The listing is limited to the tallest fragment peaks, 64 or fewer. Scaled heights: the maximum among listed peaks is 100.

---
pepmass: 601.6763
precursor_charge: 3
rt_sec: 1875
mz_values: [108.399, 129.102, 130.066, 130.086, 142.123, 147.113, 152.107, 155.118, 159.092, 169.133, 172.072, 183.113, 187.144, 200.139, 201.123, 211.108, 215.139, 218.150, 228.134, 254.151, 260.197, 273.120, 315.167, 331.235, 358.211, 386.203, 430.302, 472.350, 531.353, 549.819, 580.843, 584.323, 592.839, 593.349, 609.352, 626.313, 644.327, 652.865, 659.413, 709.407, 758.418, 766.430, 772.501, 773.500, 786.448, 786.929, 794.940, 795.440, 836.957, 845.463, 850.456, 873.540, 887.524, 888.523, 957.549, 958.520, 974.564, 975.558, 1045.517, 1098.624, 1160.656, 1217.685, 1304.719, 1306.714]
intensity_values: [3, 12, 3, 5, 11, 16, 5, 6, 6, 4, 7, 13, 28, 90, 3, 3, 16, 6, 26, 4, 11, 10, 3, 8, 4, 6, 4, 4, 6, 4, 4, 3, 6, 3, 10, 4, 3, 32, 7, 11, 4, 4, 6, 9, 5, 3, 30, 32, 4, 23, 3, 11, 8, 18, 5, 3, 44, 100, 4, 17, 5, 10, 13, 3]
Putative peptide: LTGNISGWTSAKDVILK (confidence 0.99)
Modified residues: none | Calculated monoisotopic mass: 1801.9938 Da | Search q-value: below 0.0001 | Source protein: Aconitate hydratase A (Celly_0466, F0R9H9) | Residues: 202-218 | Precursor neutral mass: 1802.007 Da | Residues whose order the peaks leave open: W8-T9, S10-D13
Peak annotations: y(1)+ (147.113) | y(2)+ (260.197) | y(3)++ (187.144) | y(4)+ (472.350) | y(8)+ (873.540) | y(10)++ (580.843) | y(11)+ (1217.685) | y(11)++ (609.352) | y(12)+ (1304.719) | y(12)++ (652.865) | y(13)++ (709.407) | y(14)++ (766.430) | y(15)++ (794.940) | y(16)++ (845.463) | b(2)+ (215.139) | b(4)+ (386.203) | y(1)-H2O+ (129.102) | y(1)-NH3+ (130.086) | y(16)-NH3++ (836.957) | b(3)-H2O+ (254.151) | b(7)-NH3+ (626.313) | a(4)+ (358.211) | internal-TGN (273.120) | internal-NIS (315.167) | imm(W) (159.092) | y(15)++ isotope (795.440)

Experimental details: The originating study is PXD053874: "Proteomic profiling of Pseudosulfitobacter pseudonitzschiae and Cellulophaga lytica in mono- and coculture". The study's record names Cellulophaga lytica and Pseudosulfitobacter pseudonitzschiae. Recorded for this sample: material: cells from agar colonies; medium: RMAR agar (1.2% agar). Proteins were digested with trypsin. Acquisition details: instrument Orbitrap Exploris 480, fragmentation HCD.